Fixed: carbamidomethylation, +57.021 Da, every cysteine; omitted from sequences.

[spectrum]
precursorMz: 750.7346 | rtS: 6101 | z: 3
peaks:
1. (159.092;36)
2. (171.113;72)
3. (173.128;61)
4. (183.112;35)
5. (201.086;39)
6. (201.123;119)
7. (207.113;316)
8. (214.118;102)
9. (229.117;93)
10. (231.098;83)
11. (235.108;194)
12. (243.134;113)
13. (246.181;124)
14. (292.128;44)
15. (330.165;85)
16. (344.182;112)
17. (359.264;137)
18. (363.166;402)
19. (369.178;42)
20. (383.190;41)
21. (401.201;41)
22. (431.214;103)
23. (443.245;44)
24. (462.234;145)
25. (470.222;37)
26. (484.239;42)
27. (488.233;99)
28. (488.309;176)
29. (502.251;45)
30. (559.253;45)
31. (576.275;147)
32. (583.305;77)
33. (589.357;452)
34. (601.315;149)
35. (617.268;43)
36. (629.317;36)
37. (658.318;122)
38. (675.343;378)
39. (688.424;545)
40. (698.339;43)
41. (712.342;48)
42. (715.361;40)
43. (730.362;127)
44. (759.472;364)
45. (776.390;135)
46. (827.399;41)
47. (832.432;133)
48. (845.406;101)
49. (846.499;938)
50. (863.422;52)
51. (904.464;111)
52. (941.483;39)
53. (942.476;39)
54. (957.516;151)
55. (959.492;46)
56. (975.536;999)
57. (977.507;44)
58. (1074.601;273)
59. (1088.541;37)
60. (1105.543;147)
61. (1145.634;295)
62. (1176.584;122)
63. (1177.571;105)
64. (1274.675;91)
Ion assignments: 246.18: y(2); 359.26: y(3); 488.31: y(4); 589.36: y(5); 688.42: y(6); 846.50: y(8); 975.54: y(9); 1074.60: y(10); 1145.63: y(11); 1274.68: y(12); 235.11: b(2); 363.17: b(3); 462.23: b(4); 576.28: b(5); 675.34: b(6); 776.39: b(7); 863.42: b(8); 1105.54: b(10); 1176.58: b(11); 957.52: y(9)-18; 559.25: b(5)-17; 658.32: b(6)-17; 845.41: b(8)-18; 959.49: b(9)-17; 207.11: a(2); 171.11: int(AV); 173.13: int(VT-28); 183.11: int(VT-18); 201.09: int(EA); 201.12: int(VT); 214.12: int(VN); 229.12: int(VE); 231.10: int(TE); 243.13: int(LE); 292.13: int(YQ); 330.17: int(SLE); 344.18: int(TEI); 401.20: int(SLEA); 431.21: int(TSLE); 443.25: int(VTEI)
Peptide matches:
1. AYQVNVTSLEAVESAVTEIVK | high, 99%
Mods: none
Molecular formula: C99H164N24O35
Calculated mass: 2249.1791 Da
Cleavages seen: 17 of 20
Organism: Sordaria macrospora

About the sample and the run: The sample was prepared from Sordaria macrospora. Sample conditions: strain: R19027 (wild type); genotype: wild type; genome: PRJNA391581; material: mycelium; time: 7 days; medium: BMM liquid medium; method: trypsin digestion, pH 8. Proteolysis was carried out with trypsin.